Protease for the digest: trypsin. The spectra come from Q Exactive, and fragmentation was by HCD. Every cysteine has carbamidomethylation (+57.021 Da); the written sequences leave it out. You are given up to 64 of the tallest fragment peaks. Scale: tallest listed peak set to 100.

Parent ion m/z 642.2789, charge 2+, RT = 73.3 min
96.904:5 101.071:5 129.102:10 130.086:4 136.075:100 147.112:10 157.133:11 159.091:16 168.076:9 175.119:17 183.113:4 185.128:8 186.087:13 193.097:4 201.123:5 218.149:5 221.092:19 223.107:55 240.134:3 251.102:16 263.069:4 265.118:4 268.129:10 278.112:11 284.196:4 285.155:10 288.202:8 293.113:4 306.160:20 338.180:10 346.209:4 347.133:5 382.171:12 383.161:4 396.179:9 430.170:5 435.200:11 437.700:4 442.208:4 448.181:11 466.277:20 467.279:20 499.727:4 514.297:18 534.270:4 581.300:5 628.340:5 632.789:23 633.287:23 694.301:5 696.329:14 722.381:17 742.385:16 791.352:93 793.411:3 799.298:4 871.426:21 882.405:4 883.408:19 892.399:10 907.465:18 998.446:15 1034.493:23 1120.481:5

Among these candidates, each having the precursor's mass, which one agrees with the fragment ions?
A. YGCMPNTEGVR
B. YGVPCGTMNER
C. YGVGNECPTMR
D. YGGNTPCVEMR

Answer: D, YGGNTPCVEMR.

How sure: 99%
Ions assigned: 136.075 (immonium Y), 791.352 (y6), 306.160 (y2), 221.092 (b2), 175.119 (y1), 435.200 (y3), 278.112 (b3), 892.399 (y7), 396.179 (y6++), 694.301 (y5), 1120.481 (y10), 193.097 (a2), 534.270 (y4), 437.700 (y7-H2O++)
Likely also present: SYYENNPELR [z=2] - 251.102 (b2), 288.202 (y2), 514.297 (y4), 628.340 (y5), 742.385 (y6), 871.426 (y7), 1034.493 (y8)